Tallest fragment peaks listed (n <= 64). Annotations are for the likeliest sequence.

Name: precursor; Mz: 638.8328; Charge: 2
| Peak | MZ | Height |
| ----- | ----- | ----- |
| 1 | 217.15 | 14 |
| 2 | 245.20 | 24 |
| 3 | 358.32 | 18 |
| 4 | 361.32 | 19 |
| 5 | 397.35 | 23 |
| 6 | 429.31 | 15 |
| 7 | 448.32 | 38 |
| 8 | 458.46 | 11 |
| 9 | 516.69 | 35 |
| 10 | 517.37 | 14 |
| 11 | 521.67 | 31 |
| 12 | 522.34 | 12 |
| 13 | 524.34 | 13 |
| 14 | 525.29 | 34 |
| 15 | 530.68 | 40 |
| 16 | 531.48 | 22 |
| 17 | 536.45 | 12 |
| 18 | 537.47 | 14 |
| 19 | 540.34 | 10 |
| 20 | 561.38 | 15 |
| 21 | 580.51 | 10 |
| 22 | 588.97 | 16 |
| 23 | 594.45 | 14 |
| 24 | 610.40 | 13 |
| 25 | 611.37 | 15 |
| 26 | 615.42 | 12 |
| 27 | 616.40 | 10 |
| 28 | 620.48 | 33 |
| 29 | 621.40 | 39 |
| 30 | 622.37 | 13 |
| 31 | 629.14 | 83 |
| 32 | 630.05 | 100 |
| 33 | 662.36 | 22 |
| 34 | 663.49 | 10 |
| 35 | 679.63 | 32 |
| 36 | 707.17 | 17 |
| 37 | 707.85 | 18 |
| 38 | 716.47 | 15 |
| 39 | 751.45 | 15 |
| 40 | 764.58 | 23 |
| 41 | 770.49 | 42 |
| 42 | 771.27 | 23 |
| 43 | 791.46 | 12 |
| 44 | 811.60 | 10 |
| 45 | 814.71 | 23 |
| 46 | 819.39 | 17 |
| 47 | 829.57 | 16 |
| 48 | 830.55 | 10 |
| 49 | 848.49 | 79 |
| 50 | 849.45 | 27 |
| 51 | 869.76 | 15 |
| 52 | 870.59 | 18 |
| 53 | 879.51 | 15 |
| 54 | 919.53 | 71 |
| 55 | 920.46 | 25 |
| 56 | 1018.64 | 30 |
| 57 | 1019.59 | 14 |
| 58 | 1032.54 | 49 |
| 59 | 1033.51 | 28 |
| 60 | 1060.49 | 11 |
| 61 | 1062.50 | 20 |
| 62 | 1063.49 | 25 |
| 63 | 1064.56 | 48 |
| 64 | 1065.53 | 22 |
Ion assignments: 217.15 a2; 245.20 b2; 358.32 b3; 361.32 y3; 429.31 b4; 448.32 y4; 516.69 y10++; 561.38 y5; 615.42 b6; 630.05 precursor-H2O++; 662.36 y6; 663.49 y6 M+1; 716.47 b7; 791.46 y7; 811.60 b8-H2O; 829.57 b8; 830.55 b8 M+1; 848.49 y8; 849.45 y8 M+1; 919.53 y9; 920.46 y9 M+1; 1032.54 y10; 1033.51 y10 M+1
ID: IMIAGETLSGER [confident]
Formula: C53H93N15O19S; Error: +1.4 ppm; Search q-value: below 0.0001

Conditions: The study covers Bathymodiolus thermophilus and Bathymodiolus azoricus. Experimental condition: material: gill tissue. The digesting enzyme was trypsin. Fragment masses are of low resolution, good to about 0.5 m/z.